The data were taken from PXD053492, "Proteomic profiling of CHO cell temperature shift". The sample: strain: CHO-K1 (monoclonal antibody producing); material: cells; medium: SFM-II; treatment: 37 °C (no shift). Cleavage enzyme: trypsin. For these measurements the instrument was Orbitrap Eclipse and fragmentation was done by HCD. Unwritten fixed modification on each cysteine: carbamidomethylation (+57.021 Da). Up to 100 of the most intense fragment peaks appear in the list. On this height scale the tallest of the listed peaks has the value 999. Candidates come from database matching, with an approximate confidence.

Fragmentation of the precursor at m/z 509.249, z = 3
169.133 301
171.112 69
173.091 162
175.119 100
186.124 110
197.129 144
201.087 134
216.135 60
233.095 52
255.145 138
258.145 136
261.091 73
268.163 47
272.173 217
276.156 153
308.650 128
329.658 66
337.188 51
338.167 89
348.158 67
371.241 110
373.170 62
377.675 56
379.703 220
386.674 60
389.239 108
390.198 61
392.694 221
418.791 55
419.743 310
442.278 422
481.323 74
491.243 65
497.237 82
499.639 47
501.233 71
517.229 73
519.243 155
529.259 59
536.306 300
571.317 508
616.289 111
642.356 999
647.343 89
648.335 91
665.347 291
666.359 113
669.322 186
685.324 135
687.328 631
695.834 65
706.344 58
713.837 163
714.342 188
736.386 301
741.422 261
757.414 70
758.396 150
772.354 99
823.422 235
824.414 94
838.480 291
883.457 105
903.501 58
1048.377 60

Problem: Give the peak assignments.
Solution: {"258.145": "y2-H2O+", "268.163": "b3-NH3+", "276.156": "y2+", "308.650": "b6++", "373.170": "KED internal", "386.674": "b8-H2O++", "389.239": "y3+", "390.198": "EFL internal", "529.259": "b5+", "536.306": "y4+", "616.289": "b6+", "647.343": "y5-H2O+", "665.347": "y5+", "685.324": "y12++", "713.837": "y13++", "714.342": "y13++ iso1", "736.386": "y6+", "772.354": "b8-H2O+", "823.422": "y7+"}

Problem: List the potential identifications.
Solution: VGKEDSSSAEFLEK, probability 99%
Further peaks fit a co-eluting peptide: SKDTSPAPVAEAVPR (3+), giving y1+ 175.119, b2+ 216.135, y2+ 272.173, y3+ 371.241, y4+ 442.278, b5+ 519.243, y5+ 571.317, y6+ 642.356, b7+ 687.328, y7+ 741.422, y8+ 838.480